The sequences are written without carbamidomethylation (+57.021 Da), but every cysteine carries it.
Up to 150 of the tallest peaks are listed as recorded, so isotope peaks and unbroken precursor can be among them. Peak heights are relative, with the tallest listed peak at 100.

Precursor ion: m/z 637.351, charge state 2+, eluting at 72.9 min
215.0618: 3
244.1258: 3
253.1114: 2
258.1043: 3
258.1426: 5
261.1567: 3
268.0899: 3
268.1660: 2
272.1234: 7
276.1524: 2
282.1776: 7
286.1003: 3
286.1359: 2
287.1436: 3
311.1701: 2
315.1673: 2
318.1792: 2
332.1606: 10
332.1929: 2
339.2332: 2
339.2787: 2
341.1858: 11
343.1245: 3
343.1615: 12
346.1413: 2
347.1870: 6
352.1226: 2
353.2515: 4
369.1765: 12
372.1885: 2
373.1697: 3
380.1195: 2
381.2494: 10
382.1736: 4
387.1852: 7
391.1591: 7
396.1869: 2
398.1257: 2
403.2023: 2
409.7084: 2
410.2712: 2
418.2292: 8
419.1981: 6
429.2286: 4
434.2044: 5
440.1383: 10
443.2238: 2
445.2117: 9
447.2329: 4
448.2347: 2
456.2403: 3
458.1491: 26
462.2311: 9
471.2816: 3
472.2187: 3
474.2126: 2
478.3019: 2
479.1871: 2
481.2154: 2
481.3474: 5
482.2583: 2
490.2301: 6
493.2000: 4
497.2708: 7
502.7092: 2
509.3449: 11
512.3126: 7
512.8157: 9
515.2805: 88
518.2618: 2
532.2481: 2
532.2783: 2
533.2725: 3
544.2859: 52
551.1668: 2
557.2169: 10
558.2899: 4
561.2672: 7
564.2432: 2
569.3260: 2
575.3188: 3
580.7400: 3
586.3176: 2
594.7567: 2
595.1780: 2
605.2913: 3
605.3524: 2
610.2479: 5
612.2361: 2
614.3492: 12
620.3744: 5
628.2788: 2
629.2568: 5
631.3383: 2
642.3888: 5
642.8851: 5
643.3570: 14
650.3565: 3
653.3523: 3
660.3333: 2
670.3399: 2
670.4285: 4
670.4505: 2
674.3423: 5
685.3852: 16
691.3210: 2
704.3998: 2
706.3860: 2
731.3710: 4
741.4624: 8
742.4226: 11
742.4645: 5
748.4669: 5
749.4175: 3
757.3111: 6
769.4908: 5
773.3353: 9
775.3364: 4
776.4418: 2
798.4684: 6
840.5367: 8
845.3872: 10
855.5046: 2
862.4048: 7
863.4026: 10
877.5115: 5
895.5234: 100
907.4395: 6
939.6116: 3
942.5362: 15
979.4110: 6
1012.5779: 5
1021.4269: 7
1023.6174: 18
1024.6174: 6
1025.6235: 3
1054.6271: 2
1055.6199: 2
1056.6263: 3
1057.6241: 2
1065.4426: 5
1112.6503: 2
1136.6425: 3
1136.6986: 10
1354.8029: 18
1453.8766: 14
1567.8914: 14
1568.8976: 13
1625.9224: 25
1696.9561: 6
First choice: M[Oxidation]AISLVVPWGGK
Estimated confidence: strong, 90%
Modifications: oxidation on M1; Formula: C59H96N14O15S; Theoretical neutral mass: 1272.6900 Da; Explained intensity: 13%; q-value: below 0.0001; Stretches of unproven order: M1-A2, G10-K12
Ion assignments: y_3-NH3 at 244.1258 | y_3 at 261.1567 | b_3-CH4SO at 268.1660 | b_3 at 332.1606 | b_4 at 419.1981 | y_4 at 447.2329 | y_4 isotope at 448.2347 | b_5 at 532.2783 | y_5 at 544.2859 | parent-CH4SO++ at 605.3524 | b_6 at 631.3383 | y_6 at 643.3570 | y_7 at 742.4226 | y_8 at 855.5046 | y_9 at 942.5362 | y_10 at 1055.6199 | y_10 isotope at 1056.6263 | y_10 2nd isotope at 1057.6241

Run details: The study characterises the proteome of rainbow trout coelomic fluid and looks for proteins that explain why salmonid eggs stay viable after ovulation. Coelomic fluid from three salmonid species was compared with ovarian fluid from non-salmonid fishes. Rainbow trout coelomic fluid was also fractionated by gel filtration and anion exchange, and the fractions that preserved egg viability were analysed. Digestion was done with trypsin. The experiment used timsTOF Pro as its mass spectrometer.